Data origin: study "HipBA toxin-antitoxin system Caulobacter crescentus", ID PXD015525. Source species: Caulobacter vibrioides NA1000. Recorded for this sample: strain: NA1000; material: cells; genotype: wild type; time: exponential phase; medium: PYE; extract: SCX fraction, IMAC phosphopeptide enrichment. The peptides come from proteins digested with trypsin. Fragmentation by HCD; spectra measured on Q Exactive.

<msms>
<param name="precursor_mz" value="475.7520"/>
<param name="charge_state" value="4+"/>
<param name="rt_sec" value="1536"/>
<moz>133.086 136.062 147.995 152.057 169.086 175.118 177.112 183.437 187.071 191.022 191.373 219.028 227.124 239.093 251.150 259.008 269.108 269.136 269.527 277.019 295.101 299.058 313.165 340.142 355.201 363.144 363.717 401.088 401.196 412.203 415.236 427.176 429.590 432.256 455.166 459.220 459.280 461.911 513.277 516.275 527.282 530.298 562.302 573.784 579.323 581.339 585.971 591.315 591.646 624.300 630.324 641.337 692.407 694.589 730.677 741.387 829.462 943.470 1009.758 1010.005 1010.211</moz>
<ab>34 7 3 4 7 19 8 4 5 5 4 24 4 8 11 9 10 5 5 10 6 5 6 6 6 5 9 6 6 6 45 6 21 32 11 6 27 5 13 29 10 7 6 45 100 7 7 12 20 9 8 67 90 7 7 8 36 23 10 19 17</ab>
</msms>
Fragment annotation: {"y1": 175.118, "y4": 432.256, "y5": 579.323, "y6": 692.407, "y7": 829.462, "y7²⁺": 415.236, "y9²⁺": 516.275, "y10²⁺": 573.784, "y11²⁺": 630.324, "y15³⁺": 591.315, "b6": 641.337, "y5-NH3": 562.302, "y8-NH3": 943.470, "b6-NH3": 624.300, "internal DA": 187.071, "internal HL": 251.150, "internal MH": 269.108, "internal AMH": 340.142, "internal IREN": 513.277, "y15³⁺ isotope": 591.646}
Likeliest peptide: GAIRENIDAMHLFGVTR
Confidence: very high, 99%
Monoisotopic mass: 1898.9785 Da
Mass error: +0.2 ppm
Share of listed intensity explained: 61%
Stretches of unproven order: G1-A2, I3-N6, A9-M10, G14-T16